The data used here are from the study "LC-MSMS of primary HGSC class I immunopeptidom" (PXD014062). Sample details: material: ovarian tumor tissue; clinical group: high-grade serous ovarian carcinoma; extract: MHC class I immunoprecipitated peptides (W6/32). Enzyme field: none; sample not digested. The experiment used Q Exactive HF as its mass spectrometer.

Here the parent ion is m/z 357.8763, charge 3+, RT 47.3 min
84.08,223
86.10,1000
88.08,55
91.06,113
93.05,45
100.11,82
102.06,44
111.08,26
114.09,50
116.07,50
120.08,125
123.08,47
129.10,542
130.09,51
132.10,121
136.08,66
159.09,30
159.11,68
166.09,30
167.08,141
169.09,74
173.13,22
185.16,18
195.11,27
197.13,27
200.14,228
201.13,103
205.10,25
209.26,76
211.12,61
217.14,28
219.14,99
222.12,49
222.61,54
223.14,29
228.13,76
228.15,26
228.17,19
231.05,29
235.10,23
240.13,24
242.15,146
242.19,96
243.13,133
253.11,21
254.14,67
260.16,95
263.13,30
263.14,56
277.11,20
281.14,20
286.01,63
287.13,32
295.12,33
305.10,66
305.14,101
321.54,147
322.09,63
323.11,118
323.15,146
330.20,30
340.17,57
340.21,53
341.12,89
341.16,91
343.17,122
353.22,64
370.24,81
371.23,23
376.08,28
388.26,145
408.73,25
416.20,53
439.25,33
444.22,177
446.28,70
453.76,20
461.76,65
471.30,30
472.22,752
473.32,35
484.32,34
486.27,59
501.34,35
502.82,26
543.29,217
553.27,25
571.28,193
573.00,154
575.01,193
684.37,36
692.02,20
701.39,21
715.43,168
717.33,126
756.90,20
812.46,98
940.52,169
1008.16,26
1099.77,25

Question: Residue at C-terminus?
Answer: It is leucine or isoleucine (L/I).

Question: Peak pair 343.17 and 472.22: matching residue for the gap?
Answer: Peak-to-peak difference 129.05; matches glutamate (E), residue mass 129.04.

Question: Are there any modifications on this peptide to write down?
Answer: No, there is none to report.

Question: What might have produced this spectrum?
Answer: ARDEVIKQL
Match confidence: 99%

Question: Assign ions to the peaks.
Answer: K-NH3 immonium 84.08; L/I immonium 86.10; E immonium 102.06; y1-H2O 114.09; y1 132.10; b2-NH3 211.12; b2 228.15; y2-H2O 242.15; y2-NH3 243.13; y2 260.16; b3 343.17; y3-H2O 370.24; y3-NH3 371.23; y3 388.26; a4 444.22; b8-H2O 2+ 461.76; b4 472.22; y4-NH3 484.32; y4 501.34; a5 543.29; b5-H2O 553.27; b5 571.28; b6 684.37; b7 812.46; b8 940.52

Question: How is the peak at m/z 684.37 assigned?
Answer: The signal at m/z 684.37 corresponds to b6, namely the first 6 residues (ARDEVI), charge 1+.

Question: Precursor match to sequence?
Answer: m/z (calc) = 357.8767; error = -1.2 ppm.

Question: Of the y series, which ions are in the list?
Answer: y1, y2, y3 and y4.